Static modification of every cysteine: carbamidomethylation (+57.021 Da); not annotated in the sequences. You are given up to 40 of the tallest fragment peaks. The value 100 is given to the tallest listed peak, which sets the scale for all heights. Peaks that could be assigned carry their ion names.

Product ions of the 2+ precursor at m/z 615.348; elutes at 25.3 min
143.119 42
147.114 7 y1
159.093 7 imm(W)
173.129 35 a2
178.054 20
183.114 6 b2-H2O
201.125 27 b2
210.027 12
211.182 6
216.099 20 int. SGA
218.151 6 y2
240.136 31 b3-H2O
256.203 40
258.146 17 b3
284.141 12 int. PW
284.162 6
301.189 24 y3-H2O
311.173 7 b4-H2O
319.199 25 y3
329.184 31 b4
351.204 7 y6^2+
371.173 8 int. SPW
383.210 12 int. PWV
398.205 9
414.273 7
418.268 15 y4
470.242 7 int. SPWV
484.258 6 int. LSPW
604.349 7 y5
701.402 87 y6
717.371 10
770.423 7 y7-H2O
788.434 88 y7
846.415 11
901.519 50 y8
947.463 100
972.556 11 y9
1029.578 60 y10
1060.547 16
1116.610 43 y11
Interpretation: LSGALSPWVTAK (near certain)
Mods: none
Calculated monoisotopic mass: 1228.6816 Da
Share of listed intensity explained: 70%
Backbone bonds with an ion: 11 of 11
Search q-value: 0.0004
Protein's organism: Kuenenia stuttgartiensis
Precursor neutral mass: 1228.681 Da
Residues the ladder does not order: none

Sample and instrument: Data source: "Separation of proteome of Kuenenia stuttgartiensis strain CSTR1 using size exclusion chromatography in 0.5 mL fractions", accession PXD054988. Sample source (organism): Candidatus Kuenenia stuttgartensis. Recorded for this sample: run type: fraction series; strain: CSTR1; material: cell extract; extract: size exclusion fraction F4 (0.5 mL); fraction: F4. Digestion: trypsin. Mass spectrometer Orbitrap Fusion, fragmentation HCD.